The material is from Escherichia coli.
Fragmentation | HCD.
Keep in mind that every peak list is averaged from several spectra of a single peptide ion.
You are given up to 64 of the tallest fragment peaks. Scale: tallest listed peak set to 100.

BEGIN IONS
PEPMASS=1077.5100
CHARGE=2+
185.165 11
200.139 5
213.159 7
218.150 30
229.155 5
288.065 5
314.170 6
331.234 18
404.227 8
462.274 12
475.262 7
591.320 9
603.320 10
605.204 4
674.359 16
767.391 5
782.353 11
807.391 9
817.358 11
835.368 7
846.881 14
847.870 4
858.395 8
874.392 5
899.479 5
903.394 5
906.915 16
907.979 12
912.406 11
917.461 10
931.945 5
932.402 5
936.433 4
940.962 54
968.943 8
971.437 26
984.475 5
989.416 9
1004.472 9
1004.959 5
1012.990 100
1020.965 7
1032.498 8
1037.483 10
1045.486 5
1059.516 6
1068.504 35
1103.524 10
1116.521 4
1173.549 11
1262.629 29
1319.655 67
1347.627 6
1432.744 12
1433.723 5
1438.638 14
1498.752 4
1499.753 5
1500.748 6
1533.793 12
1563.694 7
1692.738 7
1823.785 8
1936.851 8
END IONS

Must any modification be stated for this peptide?
Yes, it has glutathionylation on C3.

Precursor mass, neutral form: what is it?
2153.005 Da, from (m/z − 1.00728) × 2.

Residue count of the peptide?
Residue count: 17.

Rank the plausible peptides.
IVC[Glutathione]TIGPKTESEEMLAK
Probability correct: 99%

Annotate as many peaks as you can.
a2 (185.165) | y2-H2O (200.139) | b2 (213.159) | y2 (218.150) | y3 (331.234) | y4 (462.274) | y5 (591.320) | y14²⁺ (767.391) | b12²⁺ (782.353) | y7 (807.391) | b5-H2O (817.358) | b5 (835.368) | b13²⁺ (846.881) | b6-H2O (874.392) | b14-H2O²⁺ (903.394) | b14²⁺ (912.406) | y8 (936.433) | b15²⁺ (968.943) | y15²⁺ (971.437) | b16²⁺ (1004.472) | b16²⁺ M+1 (1004.959) | y16²⁺ (1020.965) | y9 (1037.483) | precursor-H2O²⁺ (1068.504) | y11 (1262.629) | y12 (1319.655) | b10 (1347.627) | y13 (1432.744) | y14 (1533.793) | b12 (1563.694) | b13 (1692.738) | b14 (1823.785) | b15 (1936.851)

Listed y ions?
y2, y3, y4, y5, y7, y8, y9, y11, y12, y13, y14, y15 and y16.

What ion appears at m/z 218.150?
m/z 218.150 is identified as y2, representing the last 2 residues (AK), charge 1+.

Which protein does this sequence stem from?
Pyruvate kinase I (pykF, P0AD61), residues 6 to 22.